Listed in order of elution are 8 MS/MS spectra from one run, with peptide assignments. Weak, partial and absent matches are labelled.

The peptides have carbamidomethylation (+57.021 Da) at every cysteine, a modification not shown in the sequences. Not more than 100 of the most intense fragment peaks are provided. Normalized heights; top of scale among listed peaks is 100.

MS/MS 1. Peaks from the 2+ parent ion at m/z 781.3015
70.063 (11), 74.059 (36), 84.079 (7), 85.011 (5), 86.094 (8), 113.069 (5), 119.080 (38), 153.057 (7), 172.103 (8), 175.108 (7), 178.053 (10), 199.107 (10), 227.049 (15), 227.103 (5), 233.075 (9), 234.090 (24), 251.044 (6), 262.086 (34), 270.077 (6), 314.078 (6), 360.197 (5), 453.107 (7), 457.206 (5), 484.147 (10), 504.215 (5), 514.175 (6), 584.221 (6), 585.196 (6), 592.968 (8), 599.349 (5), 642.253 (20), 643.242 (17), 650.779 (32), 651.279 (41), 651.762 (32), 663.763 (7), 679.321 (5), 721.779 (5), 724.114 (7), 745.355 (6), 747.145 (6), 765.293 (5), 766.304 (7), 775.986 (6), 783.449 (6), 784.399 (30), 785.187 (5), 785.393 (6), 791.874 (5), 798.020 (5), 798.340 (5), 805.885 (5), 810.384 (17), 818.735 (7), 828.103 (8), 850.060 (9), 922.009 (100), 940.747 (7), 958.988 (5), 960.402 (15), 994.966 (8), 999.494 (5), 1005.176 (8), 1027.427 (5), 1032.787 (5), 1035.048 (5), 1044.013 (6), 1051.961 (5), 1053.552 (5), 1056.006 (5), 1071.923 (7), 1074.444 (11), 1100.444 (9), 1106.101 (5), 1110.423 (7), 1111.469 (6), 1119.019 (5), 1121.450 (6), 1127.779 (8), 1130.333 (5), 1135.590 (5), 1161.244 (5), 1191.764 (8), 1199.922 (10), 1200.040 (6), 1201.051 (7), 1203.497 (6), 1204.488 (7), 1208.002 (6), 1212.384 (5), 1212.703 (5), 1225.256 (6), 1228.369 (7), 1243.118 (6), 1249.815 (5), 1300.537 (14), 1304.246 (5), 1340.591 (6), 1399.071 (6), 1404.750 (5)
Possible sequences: {"TCPENYCYNQGR": "secure, 99%"}
Elemental formula: C63H92N20O23S2; Precursor mass error: -12.9 ppm; Residues whose order the peaks leave open: T1-C2, C7-N9, Q10-R12
Annotation: 70.063 (Imm-P); 74.059 (a1); 234.090 (a2); 262.086 (b2); 360.197 (y3); 584.221 (b5-H2O); 585.196 (b5-NH3); 642.253 (y10-NH3^2+); 650.779 (y10^2+); 651.279 (y10^2+ M+1); 721.779 (y11-H2O^2+); 765.293 (b6); 960.402 (y7); 1074.444 (y8); 1203.497 (y9); 1300.537 (y10)

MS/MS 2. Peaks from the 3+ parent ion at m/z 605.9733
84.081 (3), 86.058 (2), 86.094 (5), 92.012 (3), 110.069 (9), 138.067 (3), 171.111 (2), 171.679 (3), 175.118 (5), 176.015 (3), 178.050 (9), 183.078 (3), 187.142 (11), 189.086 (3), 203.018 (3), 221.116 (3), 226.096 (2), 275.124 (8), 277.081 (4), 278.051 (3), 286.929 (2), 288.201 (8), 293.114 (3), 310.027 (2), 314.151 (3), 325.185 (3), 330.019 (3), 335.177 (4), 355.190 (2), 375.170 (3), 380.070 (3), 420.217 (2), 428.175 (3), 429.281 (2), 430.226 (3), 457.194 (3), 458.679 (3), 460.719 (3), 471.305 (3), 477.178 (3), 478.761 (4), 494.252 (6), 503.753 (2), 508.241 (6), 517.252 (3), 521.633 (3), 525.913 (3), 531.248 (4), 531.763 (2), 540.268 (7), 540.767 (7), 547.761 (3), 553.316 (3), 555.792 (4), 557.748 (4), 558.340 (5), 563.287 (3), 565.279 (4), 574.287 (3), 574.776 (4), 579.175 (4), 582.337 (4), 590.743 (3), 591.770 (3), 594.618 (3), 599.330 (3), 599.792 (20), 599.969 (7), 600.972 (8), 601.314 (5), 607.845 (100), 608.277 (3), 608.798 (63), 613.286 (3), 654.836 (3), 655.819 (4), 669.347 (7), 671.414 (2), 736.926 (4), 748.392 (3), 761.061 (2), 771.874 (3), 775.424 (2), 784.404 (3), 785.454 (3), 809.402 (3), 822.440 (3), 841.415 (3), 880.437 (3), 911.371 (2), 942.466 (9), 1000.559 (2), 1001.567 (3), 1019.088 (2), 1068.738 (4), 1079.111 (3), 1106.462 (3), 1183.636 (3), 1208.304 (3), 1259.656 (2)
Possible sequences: {"EAGLHVTTSHNPAAPGEK": "probable, 85%"}
Elemental formula: C77H122N24O27; Precursor mass error: +3.8 ppm; Residues whose order the peaks leave open: E1-H5, V6-T8, S9-H10, P12-A14, P15-K18
Annotation: 84.081 (Imm-K-NH3); 86.094 (Imm-L/I); 110.069 (Imm-H); 183.078 (b2-H2O); 335.177 (y7^2+); 430.226 (y4); 508.241 (b5); 517.252 (b10^2+); 565.279 (b11-H2O^2+); 574.287 (b11^2+); 599.969 (prec-H2O^3+); 654.836 (y13^2+); 669.347 (y7); 809.402 (b8)

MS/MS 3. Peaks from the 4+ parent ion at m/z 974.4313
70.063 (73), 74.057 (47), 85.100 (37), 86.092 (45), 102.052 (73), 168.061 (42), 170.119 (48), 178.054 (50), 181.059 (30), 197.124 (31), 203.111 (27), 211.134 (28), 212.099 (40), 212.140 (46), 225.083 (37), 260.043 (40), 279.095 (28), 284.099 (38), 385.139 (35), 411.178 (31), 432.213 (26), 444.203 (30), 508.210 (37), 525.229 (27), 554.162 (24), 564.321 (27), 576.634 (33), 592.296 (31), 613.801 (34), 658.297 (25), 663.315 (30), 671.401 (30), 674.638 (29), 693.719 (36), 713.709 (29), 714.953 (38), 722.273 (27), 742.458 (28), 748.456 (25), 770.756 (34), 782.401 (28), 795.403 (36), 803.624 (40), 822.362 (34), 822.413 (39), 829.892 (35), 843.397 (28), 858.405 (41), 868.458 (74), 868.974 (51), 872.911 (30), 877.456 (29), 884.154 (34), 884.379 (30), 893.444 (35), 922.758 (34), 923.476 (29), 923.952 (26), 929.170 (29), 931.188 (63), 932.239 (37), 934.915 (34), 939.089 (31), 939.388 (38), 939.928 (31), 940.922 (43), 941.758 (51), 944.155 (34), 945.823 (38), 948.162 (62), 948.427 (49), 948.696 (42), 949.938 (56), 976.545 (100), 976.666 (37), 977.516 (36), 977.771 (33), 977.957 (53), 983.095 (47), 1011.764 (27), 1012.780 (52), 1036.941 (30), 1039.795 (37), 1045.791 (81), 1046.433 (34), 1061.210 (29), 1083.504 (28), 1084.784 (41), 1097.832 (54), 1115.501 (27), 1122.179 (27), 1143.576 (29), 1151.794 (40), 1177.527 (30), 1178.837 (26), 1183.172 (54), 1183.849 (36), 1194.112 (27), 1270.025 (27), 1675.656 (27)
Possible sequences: unidentified

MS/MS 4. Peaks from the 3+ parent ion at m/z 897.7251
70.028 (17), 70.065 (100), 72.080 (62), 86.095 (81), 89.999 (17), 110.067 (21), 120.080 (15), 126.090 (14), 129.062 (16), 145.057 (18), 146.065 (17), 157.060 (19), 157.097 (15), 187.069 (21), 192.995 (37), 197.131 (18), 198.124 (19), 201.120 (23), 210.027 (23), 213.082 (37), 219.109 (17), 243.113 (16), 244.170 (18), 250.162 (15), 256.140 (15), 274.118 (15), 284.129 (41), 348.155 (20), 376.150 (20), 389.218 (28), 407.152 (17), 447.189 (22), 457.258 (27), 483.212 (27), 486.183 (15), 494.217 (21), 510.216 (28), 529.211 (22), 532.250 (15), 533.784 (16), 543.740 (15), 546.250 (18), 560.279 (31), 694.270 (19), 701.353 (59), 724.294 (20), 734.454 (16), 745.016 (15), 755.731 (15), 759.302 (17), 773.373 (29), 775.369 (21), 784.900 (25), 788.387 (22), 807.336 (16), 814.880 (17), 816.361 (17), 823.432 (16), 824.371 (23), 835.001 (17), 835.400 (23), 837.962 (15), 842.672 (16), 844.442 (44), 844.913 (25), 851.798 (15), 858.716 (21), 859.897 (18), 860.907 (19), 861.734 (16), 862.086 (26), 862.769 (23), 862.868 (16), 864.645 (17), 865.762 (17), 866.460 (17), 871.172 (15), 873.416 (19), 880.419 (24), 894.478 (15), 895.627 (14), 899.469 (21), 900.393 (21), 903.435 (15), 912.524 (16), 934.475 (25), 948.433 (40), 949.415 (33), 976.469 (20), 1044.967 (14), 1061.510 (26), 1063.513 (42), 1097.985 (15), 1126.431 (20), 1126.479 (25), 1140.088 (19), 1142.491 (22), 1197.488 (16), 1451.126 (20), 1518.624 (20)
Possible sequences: {"YFNTGQTCVAPDYILCSPETQAR": "uncertain, 60%"}
Annotation: 70.065 (Imm-P); 72.080 (Imm-V); 86.095 (Imm-L/I); 120.080 (Imm-F); 376.150 (internal PDY); 447.189 (internal APDY); 457.258 (y4-H2O); 694.270 (b6-NH3); 701.353 (y6); 775.369 (y13^2+); 788.387 (y7); 948.433 (y8); 1061.510 (y9); 1142.491 (b10)

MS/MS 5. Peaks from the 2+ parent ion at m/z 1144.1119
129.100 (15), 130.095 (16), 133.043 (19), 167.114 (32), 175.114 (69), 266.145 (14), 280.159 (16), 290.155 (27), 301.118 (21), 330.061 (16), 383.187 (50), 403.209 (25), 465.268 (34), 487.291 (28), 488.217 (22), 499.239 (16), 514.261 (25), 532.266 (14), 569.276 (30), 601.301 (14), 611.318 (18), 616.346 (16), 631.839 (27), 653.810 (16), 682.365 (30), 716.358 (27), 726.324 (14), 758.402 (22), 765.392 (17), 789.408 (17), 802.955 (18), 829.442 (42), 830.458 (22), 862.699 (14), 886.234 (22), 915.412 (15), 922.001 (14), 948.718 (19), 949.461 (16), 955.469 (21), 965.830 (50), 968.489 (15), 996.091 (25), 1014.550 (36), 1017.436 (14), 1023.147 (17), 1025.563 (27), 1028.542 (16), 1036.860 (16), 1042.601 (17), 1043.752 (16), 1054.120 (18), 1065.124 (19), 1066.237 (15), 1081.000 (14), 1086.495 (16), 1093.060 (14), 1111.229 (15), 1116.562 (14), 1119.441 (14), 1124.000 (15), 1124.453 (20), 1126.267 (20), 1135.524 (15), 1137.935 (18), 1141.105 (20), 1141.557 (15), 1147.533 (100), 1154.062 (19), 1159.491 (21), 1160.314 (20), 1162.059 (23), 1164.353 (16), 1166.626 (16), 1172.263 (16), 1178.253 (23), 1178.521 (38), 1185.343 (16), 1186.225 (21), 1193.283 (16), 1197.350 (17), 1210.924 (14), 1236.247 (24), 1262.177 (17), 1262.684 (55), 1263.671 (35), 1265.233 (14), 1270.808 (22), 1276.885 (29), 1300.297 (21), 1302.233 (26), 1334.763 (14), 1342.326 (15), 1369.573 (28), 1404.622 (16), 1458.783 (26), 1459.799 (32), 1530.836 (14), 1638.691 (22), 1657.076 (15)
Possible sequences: {"FIPLSEAAPVPPIPNEQQLAR": "uncertain, 60%"}
Annotation: 175.114 (y1); 487.291 (y4); 631.839 (y11^2+); 758.402 (b7); 829.442 (b8); 955.469 (y8); 1025.563 (b10); 1262.684 (y11); 1458.783 (y13); 1459.799 (y13 M+1)

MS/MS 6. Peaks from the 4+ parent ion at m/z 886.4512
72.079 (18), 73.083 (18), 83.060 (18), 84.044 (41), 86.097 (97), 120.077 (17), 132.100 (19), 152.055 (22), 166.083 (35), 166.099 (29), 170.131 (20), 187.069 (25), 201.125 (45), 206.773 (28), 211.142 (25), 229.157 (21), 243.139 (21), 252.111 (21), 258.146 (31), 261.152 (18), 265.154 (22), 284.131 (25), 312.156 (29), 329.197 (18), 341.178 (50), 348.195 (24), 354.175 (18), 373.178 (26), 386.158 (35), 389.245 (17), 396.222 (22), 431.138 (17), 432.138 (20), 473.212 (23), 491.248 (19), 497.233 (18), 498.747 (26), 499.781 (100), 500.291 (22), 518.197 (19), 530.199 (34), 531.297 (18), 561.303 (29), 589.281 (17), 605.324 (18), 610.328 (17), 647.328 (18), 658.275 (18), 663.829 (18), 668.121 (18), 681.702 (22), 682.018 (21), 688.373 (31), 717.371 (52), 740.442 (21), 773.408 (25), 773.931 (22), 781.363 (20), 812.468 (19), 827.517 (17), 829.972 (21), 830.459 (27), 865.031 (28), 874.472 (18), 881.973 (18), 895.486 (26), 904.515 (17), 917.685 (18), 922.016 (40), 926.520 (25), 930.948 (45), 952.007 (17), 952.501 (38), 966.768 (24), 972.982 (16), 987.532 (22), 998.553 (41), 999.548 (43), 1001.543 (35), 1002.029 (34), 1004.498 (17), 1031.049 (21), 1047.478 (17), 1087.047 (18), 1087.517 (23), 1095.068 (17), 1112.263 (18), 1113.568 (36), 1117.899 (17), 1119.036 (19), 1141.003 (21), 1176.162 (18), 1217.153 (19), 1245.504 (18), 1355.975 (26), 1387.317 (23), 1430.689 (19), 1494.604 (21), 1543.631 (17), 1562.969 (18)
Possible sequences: {"NHLEDSLSLGRPLLIEDVGEELDPALDNVLEK": "probable, 90%"}
Elemental formula: C154H252N40O55; Precursor mass error: -11.1 ppm; Residues whose order the peaks leave open: N1-H2, L3-L14, E16-D17, G19-L22, P24-A25, D27-V29, L30-K32
Annotation: 72.079 (Imm-V); 84.044 (Imm-E-H2O); 86.097 (Imm-L/I); 252.111 (b2); 258.146 (y2-H2O); 389.245 (y3); 499.781 (y9^2+); 605.324 (y11-NH3^2+); 717.371 (y6); 773.408 (b14^2+); 829.972 (b15^2+); 830.459 (y7); 881.973 (prec-H2O^4+); 952.007 (b17^2+); 952.501 (b17^2+ M+1); 998.553 (y9); 999.548 (y9 M+1); 1001.543 (b18^2+); 1113.568 (y10)

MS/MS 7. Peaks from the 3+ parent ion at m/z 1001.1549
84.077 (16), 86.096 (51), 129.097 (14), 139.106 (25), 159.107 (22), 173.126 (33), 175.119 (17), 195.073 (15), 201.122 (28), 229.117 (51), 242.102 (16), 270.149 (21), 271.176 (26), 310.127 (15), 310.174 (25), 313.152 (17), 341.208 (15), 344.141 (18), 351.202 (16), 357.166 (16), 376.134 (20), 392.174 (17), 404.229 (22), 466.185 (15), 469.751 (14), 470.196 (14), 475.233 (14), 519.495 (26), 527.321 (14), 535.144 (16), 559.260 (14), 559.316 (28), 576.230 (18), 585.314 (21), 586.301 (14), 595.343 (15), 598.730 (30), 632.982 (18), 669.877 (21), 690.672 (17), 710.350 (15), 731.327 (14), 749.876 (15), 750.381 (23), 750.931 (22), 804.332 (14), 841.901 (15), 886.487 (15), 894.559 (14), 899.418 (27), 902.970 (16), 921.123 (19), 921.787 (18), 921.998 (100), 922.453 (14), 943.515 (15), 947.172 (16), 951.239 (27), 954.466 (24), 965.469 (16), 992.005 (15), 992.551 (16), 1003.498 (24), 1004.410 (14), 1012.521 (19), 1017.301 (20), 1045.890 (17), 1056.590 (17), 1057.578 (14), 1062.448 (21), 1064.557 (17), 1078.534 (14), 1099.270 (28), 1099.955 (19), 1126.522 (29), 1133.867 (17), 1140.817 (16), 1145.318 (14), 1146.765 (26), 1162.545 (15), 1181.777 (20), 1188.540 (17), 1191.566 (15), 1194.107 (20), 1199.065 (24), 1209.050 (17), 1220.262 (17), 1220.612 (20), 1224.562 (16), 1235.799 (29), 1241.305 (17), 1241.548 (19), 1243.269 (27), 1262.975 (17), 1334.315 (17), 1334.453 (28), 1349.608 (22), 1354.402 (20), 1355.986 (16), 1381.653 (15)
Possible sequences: no reliable match

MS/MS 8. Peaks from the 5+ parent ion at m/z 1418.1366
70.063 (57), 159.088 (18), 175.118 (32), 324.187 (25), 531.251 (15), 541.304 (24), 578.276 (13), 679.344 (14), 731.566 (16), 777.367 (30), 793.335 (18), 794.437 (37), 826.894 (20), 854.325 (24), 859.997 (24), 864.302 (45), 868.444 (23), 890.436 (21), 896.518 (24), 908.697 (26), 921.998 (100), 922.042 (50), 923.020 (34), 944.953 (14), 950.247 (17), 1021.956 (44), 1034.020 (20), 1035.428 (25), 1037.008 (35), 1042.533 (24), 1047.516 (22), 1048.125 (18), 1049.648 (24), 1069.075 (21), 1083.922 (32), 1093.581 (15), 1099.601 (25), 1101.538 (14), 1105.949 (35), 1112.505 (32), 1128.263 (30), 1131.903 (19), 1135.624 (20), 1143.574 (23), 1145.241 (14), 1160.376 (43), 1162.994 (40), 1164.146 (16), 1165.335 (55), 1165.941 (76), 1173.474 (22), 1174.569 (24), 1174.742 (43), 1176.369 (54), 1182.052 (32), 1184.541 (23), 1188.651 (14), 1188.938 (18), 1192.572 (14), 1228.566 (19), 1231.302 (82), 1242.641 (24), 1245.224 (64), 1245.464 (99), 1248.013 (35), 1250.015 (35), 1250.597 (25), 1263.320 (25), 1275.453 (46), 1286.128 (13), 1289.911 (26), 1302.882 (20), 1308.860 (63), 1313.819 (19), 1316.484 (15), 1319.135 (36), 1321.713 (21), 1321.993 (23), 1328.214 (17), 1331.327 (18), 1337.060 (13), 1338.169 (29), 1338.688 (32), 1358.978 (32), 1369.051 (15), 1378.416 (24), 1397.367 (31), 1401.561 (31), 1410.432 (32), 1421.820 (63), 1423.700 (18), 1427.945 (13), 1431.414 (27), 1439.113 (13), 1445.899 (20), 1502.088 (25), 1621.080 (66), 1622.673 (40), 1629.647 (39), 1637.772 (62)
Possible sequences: unknown

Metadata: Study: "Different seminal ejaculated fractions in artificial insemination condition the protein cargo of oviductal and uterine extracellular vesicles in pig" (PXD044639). Taxonomy: Sus scrofa domesticus. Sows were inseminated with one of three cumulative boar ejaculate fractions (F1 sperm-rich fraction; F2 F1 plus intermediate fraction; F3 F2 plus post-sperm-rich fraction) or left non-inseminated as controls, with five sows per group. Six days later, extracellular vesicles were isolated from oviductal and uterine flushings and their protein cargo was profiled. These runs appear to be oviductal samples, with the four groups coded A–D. Digest: trypsin. Fragment ions were generated by CID.